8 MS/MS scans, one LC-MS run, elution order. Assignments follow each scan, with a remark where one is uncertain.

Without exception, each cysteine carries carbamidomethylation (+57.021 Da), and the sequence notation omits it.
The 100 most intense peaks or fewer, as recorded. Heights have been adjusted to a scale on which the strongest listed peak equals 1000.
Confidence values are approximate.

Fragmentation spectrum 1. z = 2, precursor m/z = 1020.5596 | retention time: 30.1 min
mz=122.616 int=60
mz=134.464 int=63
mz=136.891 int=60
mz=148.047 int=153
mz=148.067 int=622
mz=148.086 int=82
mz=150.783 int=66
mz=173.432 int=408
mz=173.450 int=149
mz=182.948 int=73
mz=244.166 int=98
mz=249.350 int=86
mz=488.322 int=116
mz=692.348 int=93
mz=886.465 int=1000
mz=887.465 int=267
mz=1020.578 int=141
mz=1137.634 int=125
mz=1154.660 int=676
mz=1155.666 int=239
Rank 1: PKAHVTHNLRPEGDVTLR
Match probability: 60%
Observed mass: 2039.105 Da
Annotated peaks:
- 886.465: y8+
- 1154.660: b10+
- 887.465: y8+ isotope
- 1155.666: b10+ isotope
- 1137.634: b10-NH3+
- 488.322: y4+

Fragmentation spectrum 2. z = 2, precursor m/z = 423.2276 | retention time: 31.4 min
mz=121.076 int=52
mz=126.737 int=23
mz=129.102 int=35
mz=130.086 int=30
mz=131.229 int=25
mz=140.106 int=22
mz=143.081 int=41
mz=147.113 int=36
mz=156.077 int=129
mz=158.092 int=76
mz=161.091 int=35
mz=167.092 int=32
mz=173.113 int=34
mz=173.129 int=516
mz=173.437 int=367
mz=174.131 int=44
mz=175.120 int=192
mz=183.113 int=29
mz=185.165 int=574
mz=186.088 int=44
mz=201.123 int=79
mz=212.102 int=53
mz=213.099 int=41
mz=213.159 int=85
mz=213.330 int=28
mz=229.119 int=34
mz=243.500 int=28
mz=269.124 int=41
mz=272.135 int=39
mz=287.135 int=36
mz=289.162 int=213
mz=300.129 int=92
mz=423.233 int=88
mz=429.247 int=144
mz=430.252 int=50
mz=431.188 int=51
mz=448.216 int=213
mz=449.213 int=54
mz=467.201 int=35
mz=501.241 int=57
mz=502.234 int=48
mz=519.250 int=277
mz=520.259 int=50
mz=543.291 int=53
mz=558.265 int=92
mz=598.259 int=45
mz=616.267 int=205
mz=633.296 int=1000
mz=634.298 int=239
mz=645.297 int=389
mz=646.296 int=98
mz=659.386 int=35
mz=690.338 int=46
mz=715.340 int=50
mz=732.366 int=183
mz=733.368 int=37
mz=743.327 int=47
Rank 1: LVNAGSER
Match probability: 95%
Share of listed intensity explained: 50%
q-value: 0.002
Protein match: Coiled-coil domain-containing protein 158 (Ccdc158, Q8CDI6)
Protein positions: 636-643
Observed mass: 844.441 Da
Annotated peaks:
- 633.296: y6+
- 185.165: a2+
- 519.250: y5+
- 634.298: y6+ isotope
- 448.216: y4+
- 616.267: y6-NH3+
- 175.120: y1+
- 732.366: y7+
- 213.159: b2+
- 158.092: y1-NH3+
- 501.241: y5-H2O+
- 431.188: y4-NH3+
- 715.340: y7-NH3+
- 186.088: int NA
- 733.368: y7+ isotope
- 287.135: y2-NH3+

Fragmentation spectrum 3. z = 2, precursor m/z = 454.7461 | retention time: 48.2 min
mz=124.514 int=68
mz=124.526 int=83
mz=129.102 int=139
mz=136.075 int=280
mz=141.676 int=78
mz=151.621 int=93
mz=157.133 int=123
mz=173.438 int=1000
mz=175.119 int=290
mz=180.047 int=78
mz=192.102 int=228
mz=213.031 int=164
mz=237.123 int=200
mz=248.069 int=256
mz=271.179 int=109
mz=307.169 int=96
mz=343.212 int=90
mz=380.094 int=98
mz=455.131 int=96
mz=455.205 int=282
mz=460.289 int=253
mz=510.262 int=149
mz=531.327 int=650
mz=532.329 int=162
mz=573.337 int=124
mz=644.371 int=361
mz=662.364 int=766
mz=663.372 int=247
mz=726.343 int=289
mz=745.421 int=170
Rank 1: YTASTPLR
Match probability: 90%
Share of listed intensity explained: 22%
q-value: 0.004
Protein match: Centriolin (Cntrl, A2AL36)
Protein positions: 1173-1180
Observed mass: 907.478 Da
Annotated peaks:
- 644.371: y6+
- 175.119: y1+
- 136.075: immonium Y
- 237.123: a2+
- 745.421: y7+
- 573.337: y5+
- 271.179: y2-NH3+

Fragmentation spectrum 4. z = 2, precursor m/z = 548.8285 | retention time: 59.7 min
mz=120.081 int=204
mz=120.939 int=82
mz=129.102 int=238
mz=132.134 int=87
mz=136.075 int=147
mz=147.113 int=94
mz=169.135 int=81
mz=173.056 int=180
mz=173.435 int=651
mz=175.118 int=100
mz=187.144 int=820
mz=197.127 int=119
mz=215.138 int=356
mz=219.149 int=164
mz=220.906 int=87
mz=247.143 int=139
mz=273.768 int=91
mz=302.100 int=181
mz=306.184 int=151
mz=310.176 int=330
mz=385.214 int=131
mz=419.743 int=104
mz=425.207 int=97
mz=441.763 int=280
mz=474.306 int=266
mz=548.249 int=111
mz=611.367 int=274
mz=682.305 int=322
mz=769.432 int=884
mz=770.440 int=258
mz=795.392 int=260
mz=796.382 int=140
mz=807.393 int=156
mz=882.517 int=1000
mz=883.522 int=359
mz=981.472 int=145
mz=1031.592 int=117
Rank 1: TIISAHSVLR
Match probability: 85%
Share of listed intensity explained: 54%
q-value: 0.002
Protein match: Tubulin polyglutamylase TTLL13 (Ttll13, A4Q9F6)
Protein positions: 342-351
Observed mass: 1095.642 Da
Annotated peaks:
- 882.517: y8+
- 769.432: y7+
- 187.144: a2+
- 883.522: y8+ isotope
- 215.138: b2+
- 441.763: y8++
- 611.367: y5+
- 474.306: y4+
- 770.440: y7+ isotope
- 306.184: y5++
- 385.214: y7++
- 197.127: b2-H2O+
- 175.118: y1+

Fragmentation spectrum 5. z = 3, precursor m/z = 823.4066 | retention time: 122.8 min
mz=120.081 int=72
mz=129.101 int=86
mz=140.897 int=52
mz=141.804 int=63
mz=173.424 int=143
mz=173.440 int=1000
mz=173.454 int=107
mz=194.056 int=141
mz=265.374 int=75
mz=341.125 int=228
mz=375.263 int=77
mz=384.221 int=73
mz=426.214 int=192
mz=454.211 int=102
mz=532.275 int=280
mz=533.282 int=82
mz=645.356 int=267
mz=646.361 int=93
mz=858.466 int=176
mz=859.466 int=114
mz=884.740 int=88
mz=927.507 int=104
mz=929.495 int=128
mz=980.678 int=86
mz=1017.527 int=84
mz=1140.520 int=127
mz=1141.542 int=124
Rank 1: no reliable match
Observed mass: 2467.198 Da

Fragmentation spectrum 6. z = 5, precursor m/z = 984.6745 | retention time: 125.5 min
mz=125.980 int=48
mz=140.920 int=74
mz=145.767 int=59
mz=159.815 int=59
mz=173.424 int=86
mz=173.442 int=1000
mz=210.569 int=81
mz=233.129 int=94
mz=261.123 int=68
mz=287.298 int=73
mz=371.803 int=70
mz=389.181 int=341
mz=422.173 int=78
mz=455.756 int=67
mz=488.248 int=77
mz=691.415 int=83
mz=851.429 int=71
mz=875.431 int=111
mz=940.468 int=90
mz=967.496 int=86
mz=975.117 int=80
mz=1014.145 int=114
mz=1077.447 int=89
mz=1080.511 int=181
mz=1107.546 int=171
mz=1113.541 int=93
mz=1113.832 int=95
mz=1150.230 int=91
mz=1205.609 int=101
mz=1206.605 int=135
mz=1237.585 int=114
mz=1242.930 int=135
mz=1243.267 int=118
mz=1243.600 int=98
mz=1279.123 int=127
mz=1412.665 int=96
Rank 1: no peptide assigned
Observed mass: 4918.336 Da

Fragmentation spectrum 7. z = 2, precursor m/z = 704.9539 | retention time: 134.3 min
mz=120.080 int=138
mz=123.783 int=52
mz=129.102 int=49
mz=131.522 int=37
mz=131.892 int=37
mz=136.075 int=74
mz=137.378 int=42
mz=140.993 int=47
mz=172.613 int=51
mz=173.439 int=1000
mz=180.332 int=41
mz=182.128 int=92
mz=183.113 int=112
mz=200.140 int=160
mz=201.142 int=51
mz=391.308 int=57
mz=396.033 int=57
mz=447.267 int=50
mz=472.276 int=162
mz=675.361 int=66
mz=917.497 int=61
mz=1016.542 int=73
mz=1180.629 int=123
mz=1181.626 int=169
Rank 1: no confident match
Observed mass: 1407.893 Da

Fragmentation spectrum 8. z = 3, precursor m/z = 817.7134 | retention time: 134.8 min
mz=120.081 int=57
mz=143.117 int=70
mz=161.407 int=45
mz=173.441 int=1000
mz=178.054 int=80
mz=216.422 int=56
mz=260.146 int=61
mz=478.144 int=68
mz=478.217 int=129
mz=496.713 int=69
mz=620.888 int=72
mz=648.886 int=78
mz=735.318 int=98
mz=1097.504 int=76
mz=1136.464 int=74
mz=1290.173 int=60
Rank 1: GLAESSLALLMDNSGEQDAASEDK
Match probability: 60%
Observed mass: 2450.118 Da
Annotated peaks:
- 478.217: y4+
- 735.318: y7+
- 1136.464: y11+
- 143.117: a2+
- 496.713: y9++

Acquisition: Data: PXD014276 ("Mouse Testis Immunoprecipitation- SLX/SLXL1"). Sample source (organism): Mus musculus. Experimental condition: material: testis lysate; treatment: SLX/SLXL1 antibody immunoprecipitation. Enzyme used for proteolysis: trypsin. The experiment used HCD for fragmentation.